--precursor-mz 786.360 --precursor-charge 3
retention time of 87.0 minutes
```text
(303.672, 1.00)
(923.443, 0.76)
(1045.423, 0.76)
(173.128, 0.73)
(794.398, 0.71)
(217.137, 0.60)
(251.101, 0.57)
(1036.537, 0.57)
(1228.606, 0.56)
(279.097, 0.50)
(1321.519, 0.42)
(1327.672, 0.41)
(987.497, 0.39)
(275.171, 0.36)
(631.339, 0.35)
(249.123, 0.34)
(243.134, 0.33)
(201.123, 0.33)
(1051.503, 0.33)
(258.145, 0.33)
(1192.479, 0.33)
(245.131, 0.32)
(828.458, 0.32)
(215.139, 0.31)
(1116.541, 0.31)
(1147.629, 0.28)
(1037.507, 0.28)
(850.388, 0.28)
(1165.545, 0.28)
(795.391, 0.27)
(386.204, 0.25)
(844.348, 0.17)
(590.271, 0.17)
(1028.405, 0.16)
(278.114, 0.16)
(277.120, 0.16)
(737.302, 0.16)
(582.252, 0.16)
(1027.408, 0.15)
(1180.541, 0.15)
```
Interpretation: SIEDHFDSNFELEYNLEQK
Conf.: very high, 99%
PTMs: none
Elemental formula: C104H149N25O38
Calculated mass: 2356.0495 Da
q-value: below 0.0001
Protein match: UTP--glucose-1-phosphate uridylyltransferase (gluA, O66123)
Location: 65-83
Taxon: Streptococcus mutans
Residues whose order the peaks leave open: S1-I2, E3-H5, F6-D7, S8-N9, N15-E17, Q18-K19
Peak annotations:
ion	m/z
y7+	923.443
b9+	1045.423
a2+	173.128
y6+	794.398
y8+	1036.537
b11+	1321.519
y2+	275.171
y5+	631.339
internal FE-CO	249.123
internal IE	243.134
b2+	201.123
y2-NH3+	258.145
b10+	1192.479
internal IE-CO	215.139
y3-H2O+	386.204
b7+	844.348
b9-NH3+	1028.405
internal YN	278.114
internal FE	277.120
b5+	582.252
b9-H2O+	1027.408

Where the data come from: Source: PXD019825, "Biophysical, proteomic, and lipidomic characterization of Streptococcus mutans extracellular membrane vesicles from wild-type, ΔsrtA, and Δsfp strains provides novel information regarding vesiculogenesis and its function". The biological source of the sample is Streptococcus mutans serotype C. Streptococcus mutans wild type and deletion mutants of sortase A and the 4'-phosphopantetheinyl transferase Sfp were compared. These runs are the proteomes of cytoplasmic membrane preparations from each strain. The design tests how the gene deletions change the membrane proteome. Recorded for this sample: material: cytoplasmic membrane; medium: Terleckyj defined medium; genotype: wild type. The protease here was trypsin. The instrument used was Q Exactive HF.